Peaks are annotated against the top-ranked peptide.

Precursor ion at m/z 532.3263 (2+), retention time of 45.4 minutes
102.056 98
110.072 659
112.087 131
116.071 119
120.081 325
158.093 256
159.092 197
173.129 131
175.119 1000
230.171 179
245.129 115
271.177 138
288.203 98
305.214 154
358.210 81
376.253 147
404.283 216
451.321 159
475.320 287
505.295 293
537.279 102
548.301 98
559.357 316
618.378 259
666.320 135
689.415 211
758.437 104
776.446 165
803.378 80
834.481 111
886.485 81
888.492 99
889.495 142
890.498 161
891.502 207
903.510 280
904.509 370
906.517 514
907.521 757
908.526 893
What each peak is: 175.12 = y1 +R | 288.20 = y2 +L | 559.36 = y5 +IAS | 376.25 = b1 +(+304.21)-A | 505.30 = b2 +E | 618.38 = b3 +I | 689.42 = b4 +A | 776.45 = b5 +S | 158.09 = y1-NH3 | 271.18 = y2-NH3 | 358.21 = y3-NH3 | 758.44 = b5-H2O | 102.06 = E immonium | 112.09 = R-NH3 immonium | 305.21 = tag ion
Best hit: (+304.21)-AEIASLR (confidence 95%)
Mods: a TMTpro tag on the N-terminus; Chemical formula: C40[13C]7H83N11[15N]2O14; Precursor error: +2.1 ppm; Share of listed intensity explained: 35%; Cleavages seen: 6 of 6; Neutral mass: 1062.638 Da

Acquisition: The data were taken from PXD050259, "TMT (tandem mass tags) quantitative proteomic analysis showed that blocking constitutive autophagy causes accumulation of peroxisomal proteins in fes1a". Organism: Arabidopsis thaliana. Cleavage enzyme: trypsin. Tandem mass spectra were obtained on Q Exactive HF by means of HCD fragmentation.